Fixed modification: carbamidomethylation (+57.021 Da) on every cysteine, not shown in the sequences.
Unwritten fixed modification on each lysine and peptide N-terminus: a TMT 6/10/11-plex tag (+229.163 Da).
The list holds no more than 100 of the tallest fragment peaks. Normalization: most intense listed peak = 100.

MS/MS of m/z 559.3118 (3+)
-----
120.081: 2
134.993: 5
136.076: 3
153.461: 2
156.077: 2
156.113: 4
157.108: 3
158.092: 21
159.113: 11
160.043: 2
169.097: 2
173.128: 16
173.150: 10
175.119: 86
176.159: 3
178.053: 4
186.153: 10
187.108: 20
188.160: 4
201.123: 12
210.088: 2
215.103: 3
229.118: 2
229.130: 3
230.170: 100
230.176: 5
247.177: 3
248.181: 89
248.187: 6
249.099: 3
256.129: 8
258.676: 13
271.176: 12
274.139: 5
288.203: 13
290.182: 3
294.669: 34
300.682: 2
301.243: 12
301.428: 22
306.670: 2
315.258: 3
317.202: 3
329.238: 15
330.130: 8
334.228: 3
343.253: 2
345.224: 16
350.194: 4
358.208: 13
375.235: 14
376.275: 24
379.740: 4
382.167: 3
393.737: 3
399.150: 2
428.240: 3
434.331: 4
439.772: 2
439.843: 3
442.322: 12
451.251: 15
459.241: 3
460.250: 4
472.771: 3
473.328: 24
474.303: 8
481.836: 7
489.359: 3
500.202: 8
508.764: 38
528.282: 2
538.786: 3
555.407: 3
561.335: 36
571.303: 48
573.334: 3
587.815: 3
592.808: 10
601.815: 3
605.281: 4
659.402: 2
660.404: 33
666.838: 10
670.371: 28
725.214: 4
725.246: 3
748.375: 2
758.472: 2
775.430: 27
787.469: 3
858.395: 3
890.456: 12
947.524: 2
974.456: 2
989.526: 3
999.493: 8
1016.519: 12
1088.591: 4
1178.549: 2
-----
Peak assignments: 157.108 is y1-H2O, 158.092 is y1-NH3, 159.113 is int. VS-CO, 169.097 is int. VS-H2O, 173.128 is int. SL-CO, 175.119 is y1, 187.108 is int. VS, 201.123 is int. SL, 215.103 is int. DV, 230.170 is intact tag, 256.129 is int. SVS-H2O, 271.176 is y2-NH3, 274.139 is int. SVS, 288.203 is y2, 294.669 is b3^2, 317.202 is b1, 330.130 is int. VDD, 358.208 is y3-NH3, 375.235 is y3, 393.737 is b5^2, 451.251 is b6^2, 474.303 is y4, 508.764 is b7^2, 561.335 is y5, 571.303 is b3-NH3, 592.808 is b9-H2O^2, 601.815 is b9^2, 660.404 is y6, 670.371 is b4-NH3, 775.430 is y7, 890.456 is y8, 989.526 is y9, 999.493 is b7-NH3, 1016.519 is b7, 1088.591 is y10
Leading candidate: SRDVVDDVSVSLR, 99%
Modified residues: only the fixed ones
Formula: C67[13C]4H123N20[15N]O25
Monoisotopic mass: 1674.9104 Da
Matched intensity: 61%
Backbone bonds with an ion: 11 of 12
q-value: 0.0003
Source protein: Rho-related BTB domain-containing protein 2 (Rhobtb2, Q91V93)
Organism: Mus musculus
Stretches of unproven order: R2-D3
Probably mixed in: EMDRETLIDVAR (3+), giving 345.224 is y3, 460.250 is y4, 573.334 is y5, 605.281 is b3, 787.469 is y7

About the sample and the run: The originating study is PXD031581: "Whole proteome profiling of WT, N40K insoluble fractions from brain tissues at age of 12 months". Source species: Mus musculus. Recorded for this sample: run type: fraction series; material: hippocampus; time: 12 months of age; extract: RIPA-insoluble fraction (8 M urea, 2% SDS); tmt mix: wild type and N40K transgenic; fraction: 29. Digested with trypsin. Which instrument and fragmentation? Q Exactive HF and HCD.